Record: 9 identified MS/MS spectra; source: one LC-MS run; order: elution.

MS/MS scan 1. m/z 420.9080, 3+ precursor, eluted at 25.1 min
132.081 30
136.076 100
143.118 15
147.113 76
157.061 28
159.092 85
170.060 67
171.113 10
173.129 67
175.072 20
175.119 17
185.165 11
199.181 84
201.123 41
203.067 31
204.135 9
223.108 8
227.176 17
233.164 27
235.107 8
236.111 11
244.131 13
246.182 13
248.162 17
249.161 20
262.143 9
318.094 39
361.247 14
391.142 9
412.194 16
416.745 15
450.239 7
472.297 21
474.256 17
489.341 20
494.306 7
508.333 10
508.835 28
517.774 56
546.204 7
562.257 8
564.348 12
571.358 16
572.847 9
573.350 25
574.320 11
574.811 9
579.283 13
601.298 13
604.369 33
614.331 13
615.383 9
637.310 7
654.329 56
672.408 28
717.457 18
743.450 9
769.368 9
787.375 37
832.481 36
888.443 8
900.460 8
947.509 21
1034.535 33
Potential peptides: {"IISDDIDKLTK": "firm, 99%"}
Mods: none
Formula: C55H97N13O20
Intensity explained: 33%
Fragment assignments:
132.081 30 none
136.076 100 none
143.118 15 none
147.113 76 y1
157.061 28 none
159.092 85 none
170.060 67 none
171.113 10 none
173.129 67 none
175.072 20 none
175.119 17 none
185.165 11 none
199.181 84 a2
201.123 41 none
203.067 31 none
204.135 9 none
223.108 8 none
227.176 17 b2
233.164 27 none
235.107 8 none
236.111 11 none
244.131 13 none
246.182 13 none
248.162 17 y2
249.161 20 none
262.143 9 none
318.094 39 int(SDD)
361.247 14 y3
391.142 9 none
412.194 16 none
416.745 15 y7 2+
450.239 7 none
472.297 21 none
474.256 17 y8 2+
489.341 20 y4
494.306 7 none
508.333 10 none
508.835 28 none
517.774 56 y9 2+
546.204 7 none
562.257 8 none
564.348 12 none
571.358 16 none
572.847 9 none
573.350 25 none
574.320 11 y10 2+
574.811 9 none
579.283 13 none
601.298 13 none
604.369 33 y5
614.331 13 none
615.383 9 none
637.310 7 none
654.329 56 none
672.408 28 none
717.457 18 y6
743.450 9 none
769.368 9 none
787.375 37 none
832.481 36 y7
888.443 8 none
900.460 8 none
947.509 21 y8
1034.535 33 y9

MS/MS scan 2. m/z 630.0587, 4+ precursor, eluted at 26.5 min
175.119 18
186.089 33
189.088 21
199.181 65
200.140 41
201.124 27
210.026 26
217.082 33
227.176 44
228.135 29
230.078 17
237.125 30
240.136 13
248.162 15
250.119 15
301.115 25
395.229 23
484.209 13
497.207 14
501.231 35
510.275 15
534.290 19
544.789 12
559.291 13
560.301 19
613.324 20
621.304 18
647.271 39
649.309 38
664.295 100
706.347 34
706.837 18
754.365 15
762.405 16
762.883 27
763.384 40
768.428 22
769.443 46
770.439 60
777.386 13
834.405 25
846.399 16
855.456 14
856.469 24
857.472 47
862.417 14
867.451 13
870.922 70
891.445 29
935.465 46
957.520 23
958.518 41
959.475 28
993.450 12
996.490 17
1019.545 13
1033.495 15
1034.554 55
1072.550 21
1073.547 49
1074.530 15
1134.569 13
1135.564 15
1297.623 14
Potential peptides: {"KEENYISELNYDKELDNSSVK": "firm, 99%"}
Mods: none
Formula: C108H169N27O42
Intensity explained: 35%
Fragment assignments:
175.119 18 none
186.089 33 none
189.088 21 none
199.181 65 none
200.140 41 none
201.124 27 none
210.026 26 none
217.082 33 none
227.176 44 none
228.135 29 none
230.078 17 none
237.125 30 none
240.136 13 b2-H2O
248.162 15 none
250.119 15 none
301.115 25 none
395.229 23 none
484.209 13 b4-NH3
497.207 14 none
501.231 35 b4
510.275 15 y9 2+
534.290 19 y5
544.789 12 none
559.291 13 none
560.301 19 none
613.324 20 none
621.304 18 none
647.271 39 b5-NH3
649.309 38 y6
664.295 100 b5
706.347 34 y12 2+
706.837 18 none
754.365 15 y13-NH3 2+
762.405 16 y7
762.883 27 y13 2+
763.384 40 y13 2+ M+1
768.428 22 none
769.443 46 none
770.439 60 none
777.386 13 b6
834.405 25 none
846.399 16 b7-H2O
855.456 14 none
856.469 24 none
857.472 47 none
862.417 14 y15-NH3 2+
867.451 13 none
870.922 70 y15 2+
891.445 29 y8
935.465 46 none
957.520 23 none
958.518 41 none
959.475 28 none
993.450 12 b8
996.490 17 none
1019.545 13 y9
1033.495 15 none
1034.554 55 none
1072.550 21 none
1073.547 49 none
1074.530 15 none
1134.569 13 y10
1135.564 15 y10 M+1
1297.623 14 y11

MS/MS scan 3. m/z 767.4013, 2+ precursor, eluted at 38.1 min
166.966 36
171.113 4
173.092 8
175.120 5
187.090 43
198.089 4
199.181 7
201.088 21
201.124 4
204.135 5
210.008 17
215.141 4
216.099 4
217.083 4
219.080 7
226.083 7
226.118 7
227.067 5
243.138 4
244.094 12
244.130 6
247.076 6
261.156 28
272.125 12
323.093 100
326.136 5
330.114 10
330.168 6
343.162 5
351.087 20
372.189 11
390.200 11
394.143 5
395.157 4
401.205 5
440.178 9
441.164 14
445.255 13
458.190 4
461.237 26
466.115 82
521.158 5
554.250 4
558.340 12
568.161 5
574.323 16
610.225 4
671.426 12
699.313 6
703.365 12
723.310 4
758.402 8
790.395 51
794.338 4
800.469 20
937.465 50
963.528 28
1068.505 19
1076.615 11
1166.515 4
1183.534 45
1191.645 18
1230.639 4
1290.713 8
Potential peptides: {"QDVDLYEILGVNR": "firm, 99%"}
Mods: none
Formula: C67H108N18O23
Intensity explained: 22%
Fragment assignments:
166.966 36 none
171.113 4 none
173.092 8 none
175.120 5 y1
187.090 43 none
198.089 4 none
199.181 7 none
201.088 21 none
201.124 4 none
204.135 5 none
210.008 17 none
215.141 4 none
216.099 4 a2
217.083 4 none
219.080 7 none
226.083 7 b2-H2O
226.118 7 none
227.067 5 b2-NH3
243.138 4 none
244.094 12 b2
244.130 6 none
247.076 6 none
261.156 28 none
272.125 12 none
323.093 100 none
326.136 5 b3-NH3
330.114 10 none
330.168 6 none
343.162 5 b3
351.087 20 none
372.189 11 none
390.200 11 none
394.143 5 none
395.157 4 none
401.205 5 none
440.178 9 b4-H2O
441.164 14 b4-NH3
445.255 13 y4
458.190 4 b4
461.237 26 none
466.115 82 none
521.158 5 none
554.250 4 b5-NH3
558.340 12 y5
568.161 5 none
574.323 16 none
610.225 4 none
671.426 12 y6
699.313 6 none
703.365 12 none
723.310 4 none
758.402 8 precursor-H2O 2+
790.395 51 none
794.338 4 none
800.469 20 y7
937.465 50 none
963.528 28 y8
1068.505 19 none
1076.615 11 y9
1166.515 4 none
1183.534 45 none
1191.645 18 y10
1230.639 4 none
1290.713 8 y11

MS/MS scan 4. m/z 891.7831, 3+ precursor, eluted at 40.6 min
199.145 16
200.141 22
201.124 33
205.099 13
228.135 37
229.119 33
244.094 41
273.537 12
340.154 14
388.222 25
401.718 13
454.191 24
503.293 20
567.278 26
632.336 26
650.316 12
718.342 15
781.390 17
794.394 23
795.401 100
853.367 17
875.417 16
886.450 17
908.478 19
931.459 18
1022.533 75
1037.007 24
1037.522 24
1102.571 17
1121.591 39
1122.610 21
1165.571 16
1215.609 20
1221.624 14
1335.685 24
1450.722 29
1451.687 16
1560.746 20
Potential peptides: {"QDLNIQNIFHDDVVNIYETNIR": "good, 90%"}
Mods: none
Formula: C117H181N33O39
Intensity explained: 71%
Fragment assignments:
199.145 16 int(VV)
200.141 22 int(LN-CO)
201.124 33 int(DL-CO)
205.099 13 none
228.135 37 int(LN)
229.119 33 int(DL)
244.094 41 b2
273.537 12 none
340.154 14 b3-NH3
388.222 25 none
401.718 13 none
454.191 24 b4-NH3
503.293 20 y4
567.278 26 b5-NH3
632.336 26 y5
650.316 12 none
718.342 15 b12-H2O 2+
781.390 17 none
794.394 23 y13 2+
795.401 100 y6
853.367 17 none
875.417 16 none
886.450 17 none
908.478 19 y7
931.459 18 b16-NH3 2+
1022.533 75 y8
1037.007 24 y17-NH3 2+
1037.522 24 none
1102.571 17 none
1121.591 39 y9
1122.610 21 none
1165.571 16 none
1215.609 20 y20 2+
1221.624 14 none
1335.685 24 y11
1450.722 29 y12
1451.687 16 none
1560.746 20 none

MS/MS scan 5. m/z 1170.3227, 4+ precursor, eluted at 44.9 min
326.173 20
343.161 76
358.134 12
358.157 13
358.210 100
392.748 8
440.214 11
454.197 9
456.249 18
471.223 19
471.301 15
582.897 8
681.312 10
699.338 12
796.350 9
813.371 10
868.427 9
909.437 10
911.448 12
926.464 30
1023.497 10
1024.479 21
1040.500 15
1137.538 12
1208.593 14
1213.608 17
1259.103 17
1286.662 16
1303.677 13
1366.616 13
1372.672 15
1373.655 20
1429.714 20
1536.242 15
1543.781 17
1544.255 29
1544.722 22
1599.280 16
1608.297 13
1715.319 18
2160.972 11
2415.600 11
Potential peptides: {"NDIINENINPLDVQNDININEIIEEMKEDSHSYNNIIPNK": "good, 90%"}
Mods: none
Formula: C199H317N55O73S
Intensity explained: 63%
Fragment assignments:
326.173 20 int(PLD)
343.161 76 b3
358.134 12 none
358.157 13 none
358.210 100 y3
392.748 8 none
440.214 11 int(NPLD)
454.197 9 none
456.249 18 b4
471.223 19 int(INEN)
471.301 15 y4
582.897 8 none
681.312 10 b6-H2O
699.338 12 b6
796.350 9 b7-NH3
813.371 10 b7
868.427 9 none
909.437 10 b8-NH3
911.448 12 none
926.464 30 b8
1023.497 10 b9-NH3
1024.479 21 y17 2+
1040.500 15 b9
1137.538 12 b10
1208.593 14 none
1213.608 17 y31 3+
1259.103 17 y21 2+
1286.662 16 y11
1303.677 13 none
1366.616 13 none
1372.672 15 y23 2+
1373.655 20 none
1429.714 20 none
1536.242 15 none
1543.781 17 none
1544.255 29 none
1544.722 22 none
1599.280 16 y27-NH3 2+
1608.297 13 none
1715.319 18 none
2160.972 11 none
2415.600 11 none

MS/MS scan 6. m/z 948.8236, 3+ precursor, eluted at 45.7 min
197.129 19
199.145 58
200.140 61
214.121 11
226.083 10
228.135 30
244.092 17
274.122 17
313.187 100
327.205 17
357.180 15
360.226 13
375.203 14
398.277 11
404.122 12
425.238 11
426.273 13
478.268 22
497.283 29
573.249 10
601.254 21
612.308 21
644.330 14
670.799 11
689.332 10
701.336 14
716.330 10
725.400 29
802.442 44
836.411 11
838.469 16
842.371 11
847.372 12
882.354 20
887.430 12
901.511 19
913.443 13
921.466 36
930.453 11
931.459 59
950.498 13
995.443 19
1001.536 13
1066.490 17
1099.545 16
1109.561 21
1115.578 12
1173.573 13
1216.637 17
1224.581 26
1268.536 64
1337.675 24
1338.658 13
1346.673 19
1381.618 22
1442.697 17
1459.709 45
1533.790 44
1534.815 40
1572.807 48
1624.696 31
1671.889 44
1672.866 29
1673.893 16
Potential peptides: {"VVNLFDEENIVINETNYIIDHNVK": "firm, 99%"}
Mods: none
Formula: C127H198N32O42
Intensity explained: 36%
Fragment assignments:
197.129 19 none
199.145 58 b2
200.140 61 none
214.121 11 none
226.083 10 none
228.135 30 none
244.092 17 none
274.122 17 none
313.187 100 b3
327.205 17 int(VNL)
357.180 15 int(ENI)
360.226 13 y3
375.203 14 int(NLF)
398.277 11 a4
404.122 12 none
425.238 11 none
426.273 13 b4
478.268 22 none
497.283 29 y4
573.249 10 none
601.254 21 none
612.308 21 y5
644.330 14 none
670.799 11 none
689.332 10 none
701.336 14 none
716.330 10 none
725.400 29 y6
802.442 44 none
836.411 11 none
838.469 16 y7
842.371 11 none
847.372 12 none
882.354 20 none
887.430 12 none
901.511 19 none
913.443 13 none
921.466 36 none
930.453 11 none
931.459 59 none
950.498 13 none
995.443 19 none
1001.536 13 y8
1066.490 17 none
1099.545 16 none
1109.561 21 none
1115.578 12 y9
1173.573 13 b10
1216.637 17 y10
1224.581 26 none
1268.536 64 none
1337.675 24 none
1338.658 13 none
1346.673 19 none
1381.618 22 none
1442.697 17 y12-NH3
1459.709 45 y12
1533.790 44 none
1534.815 40 none
1572.807 48 y13
1624.696 31 none
1671.889 44 y14
1672.866 29 none
1673.893 16 none

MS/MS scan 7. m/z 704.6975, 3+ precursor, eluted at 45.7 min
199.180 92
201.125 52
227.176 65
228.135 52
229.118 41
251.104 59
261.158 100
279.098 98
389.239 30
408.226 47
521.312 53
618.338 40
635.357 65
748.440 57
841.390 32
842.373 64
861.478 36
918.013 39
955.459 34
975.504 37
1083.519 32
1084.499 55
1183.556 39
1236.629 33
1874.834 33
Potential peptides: {"YDINELEKDMLLNLFNK": "good, 90%"}
Mods: none
Formula: C95H150N22O30S
Intensity explained: 64%
Fragment assignments:
199.180 92 int(LL-CO)
201.125 52 int(DI-CO)
227.176 65 int(LL)
228.135 52 int(IN)
229.118 41 int(DI)
251.104 59 a2
261.158 100 y2
279.098 98 b2
389.239 30 none
408.226 47 y3
521.312 53 y4
618.338 40 y10 2+
635.357 65 y5
748.440 57 y6
841.390 32 none
842.373 64 none
861.478 36 none
918.013 39 none
955.459 34 none
975.504 37 none
1083.519 32 none
1084.499 55 none
1183.556 39 none
1236.629 33 none
1874.834 33 none

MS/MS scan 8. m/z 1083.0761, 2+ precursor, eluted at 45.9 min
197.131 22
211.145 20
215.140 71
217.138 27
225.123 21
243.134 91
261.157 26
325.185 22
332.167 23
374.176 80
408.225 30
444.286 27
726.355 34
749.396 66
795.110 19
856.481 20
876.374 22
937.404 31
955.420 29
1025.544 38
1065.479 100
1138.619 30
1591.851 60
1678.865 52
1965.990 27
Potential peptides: {"EIMISPLNELYINNIFNK": "firm, 99%"}
Mods: none
Formula: C99H157N23O29S
Intensity explained: 56%
Fragment assignments:
197.131 22 none
211.145 20 int(PL)
215.140 71 a2
217.138 27 none
225.123 21 b2-H2O
243.134 91 b2
261.157 26 y2
325.185 22 none
332.167 23 int(MIS)
374.176 80 b3
408.225 30 y3
444.286 27 none
726.355 34 none
749.396 66 y6
795.110 19 none
856.481 20 none
876.374 22 none
937.404 31 none
955.420 29 none
1025.544 38 y8
1065.479 100 none
1138.619 30 y9
1591.851 60 y13
1678.865 52 none
1965.990 27 none

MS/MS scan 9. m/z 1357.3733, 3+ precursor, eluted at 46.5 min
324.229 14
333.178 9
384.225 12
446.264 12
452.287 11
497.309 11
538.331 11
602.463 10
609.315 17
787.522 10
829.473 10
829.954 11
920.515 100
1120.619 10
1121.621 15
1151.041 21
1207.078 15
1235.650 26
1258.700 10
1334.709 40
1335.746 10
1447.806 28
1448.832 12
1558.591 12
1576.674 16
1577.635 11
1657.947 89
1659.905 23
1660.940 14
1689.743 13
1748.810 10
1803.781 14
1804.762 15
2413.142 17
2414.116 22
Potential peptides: {"IGINVNLDDTSGIHTIYDDENIPIIVDSIPITYIGEK": "good, 90%"}
Mods: none
Formula: C182H289N43O62
Intensity explained: 60%
Fragment assignments:
324.229 14 int(IPI)
333.178 9 y3
384.225 12 int(GINV)
446.264 12 y4
452.287 11 none
497.309 11 b5
538.331 11 none
602.463 10 none
609.315 17 y5
787.522 10 none
829.473 10 y15 2+
829.954 11 none
920.515 100 y8
1120.619 10 y10
1121.621 15 none
1151.041 21 none
1207.078 15 b22 2+
1235.650 26 y11
1258.700 10 none
1334.709 40 y12
1335.746 10 none
1447.806 28 y13
1448.832 12 none
1558.591 12 none
1576.674 16 none
1577.635 11 none
1657.947 89 y15
1659.905 23 none
1660.940 14 none
1689.743 13 none
1748.810 10 none
1803.781 14 none
1804.762 15 none
2413.142 17 b22
2414.116 22 none

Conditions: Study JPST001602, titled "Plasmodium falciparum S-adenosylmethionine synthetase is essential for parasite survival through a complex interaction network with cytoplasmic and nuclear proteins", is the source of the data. Sample conditions: organism: Plasmodium falciparum; strain: NF54; extract: streptavidin pull-down of biotinylated proteins; method: nanoLC-MS/MS Orbitrap Exploris 480 DDA positive mode. Protein cleavage by trypsin. Fragmentation used: HCD.